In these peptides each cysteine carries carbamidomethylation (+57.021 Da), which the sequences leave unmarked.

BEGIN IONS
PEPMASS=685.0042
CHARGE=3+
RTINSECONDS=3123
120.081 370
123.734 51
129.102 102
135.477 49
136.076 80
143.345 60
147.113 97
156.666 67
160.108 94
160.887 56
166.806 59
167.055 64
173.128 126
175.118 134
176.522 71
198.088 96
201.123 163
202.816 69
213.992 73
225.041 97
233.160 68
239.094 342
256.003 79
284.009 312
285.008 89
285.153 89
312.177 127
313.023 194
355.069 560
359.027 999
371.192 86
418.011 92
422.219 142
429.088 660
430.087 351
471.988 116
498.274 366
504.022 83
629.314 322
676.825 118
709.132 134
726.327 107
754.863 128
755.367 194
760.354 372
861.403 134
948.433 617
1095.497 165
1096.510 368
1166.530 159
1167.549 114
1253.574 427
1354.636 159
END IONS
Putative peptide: LSNTQGVVSAFSTMMSVHR picked at isotope +1
Probability correct: 0.90
Lower-ranked matches: n/a
Elemental formula: C86H142N26O28S2 | Monoisotopic mass: 2050.9928 Da | Matched intensity: 43% | Source protein: ATP synthase peripheral stalk subunit OSCP, mitochondrial (ATP5PO, P48047) | Precursor neutral mass: 2051.991 Da (M+1 peak)
Assignments:
ion	m/z
Imm-F	120.081
a2	173.128
y1	175.118
b2	201.123
int(QGV)	285.153
y2	312.177
y4	498.274
y5	629.314
y12^2+	676.825
y14^2+	754.863
y14^2+ 13C	755.367
y6	760.354
y7	861.403
y8	948.433
y9	1095.497
y9 13C	1096.510
y10	1166.530
y11	1253.574

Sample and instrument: Sample: Homo sapiens. Proteins were cut into peptides with trypsin. The data were collected using HCD fragmentation.